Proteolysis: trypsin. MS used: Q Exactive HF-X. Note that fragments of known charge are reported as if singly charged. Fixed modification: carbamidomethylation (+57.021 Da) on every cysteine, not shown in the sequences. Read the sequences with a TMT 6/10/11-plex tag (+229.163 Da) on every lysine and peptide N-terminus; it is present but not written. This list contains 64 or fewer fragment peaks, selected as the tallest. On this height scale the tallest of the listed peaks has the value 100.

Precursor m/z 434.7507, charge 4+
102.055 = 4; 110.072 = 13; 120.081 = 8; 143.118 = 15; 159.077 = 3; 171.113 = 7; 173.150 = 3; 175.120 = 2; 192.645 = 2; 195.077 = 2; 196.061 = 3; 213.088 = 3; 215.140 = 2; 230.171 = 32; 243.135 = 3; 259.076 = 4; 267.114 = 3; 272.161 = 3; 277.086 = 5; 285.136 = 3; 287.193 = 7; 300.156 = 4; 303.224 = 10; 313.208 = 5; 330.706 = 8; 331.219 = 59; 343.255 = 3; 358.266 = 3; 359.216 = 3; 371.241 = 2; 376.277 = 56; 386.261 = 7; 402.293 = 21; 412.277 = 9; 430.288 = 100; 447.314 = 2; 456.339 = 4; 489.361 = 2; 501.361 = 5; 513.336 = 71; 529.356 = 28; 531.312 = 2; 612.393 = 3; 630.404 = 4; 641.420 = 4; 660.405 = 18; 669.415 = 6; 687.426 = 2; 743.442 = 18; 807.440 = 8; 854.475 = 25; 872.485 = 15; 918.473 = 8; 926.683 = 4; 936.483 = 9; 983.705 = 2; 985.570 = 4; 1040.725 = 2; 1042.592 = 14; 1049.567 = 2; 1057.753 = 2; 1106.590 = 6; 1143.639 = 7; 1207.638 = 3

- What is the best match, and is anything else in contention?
  TVVTGIEM[+15.9949]FHK - very high, 99%

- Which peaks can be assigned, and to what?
  102.055: E immonium | 110.072: H immonium | 120.081: F immonium | 143.118: int. GI-CO | 159.077: int. TG | 171.113: int. GI | 215.140: int. IE-CO | 230.171: cleaved tag | 243.135: int. IE | 259.076: int. EM[+15.9949]-H2O | 272.161: int. TGI | 277.086: int. EM[+15.9949] | 285.136: int. FH | 300.156: int. GIE | 303.224: a1 | 330.706: y3^2 | 331.219: b1 | 358.266: y1-H2O | 376.277: y1 | 402.293: a2 | 412.277: b2-H2O | 430.288: b2 | 501.361: a3 | 513.336: y2 | 529.356: b3 | 612.393: b4-H2O | 630.404: b4 | 660.405: y3 | 669.415: b5-H2O | 687.426: b5 | 743.442: y4-CH4SO | 807.440: y4 | 872.485: y5-CH4SO | 918.473: y5-H2O | 936.483: y5 | 985.570: y6-CH4SO | 1042.592: y7-CH4SO | 1049.567: y6 | 1106.590: y7 | 1143.639: y8-CH4SO | 1207.638: y8

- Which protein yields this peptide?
  Elongation factor Tu, mitochondrial (TUFM, P49411), residues 304 to 314.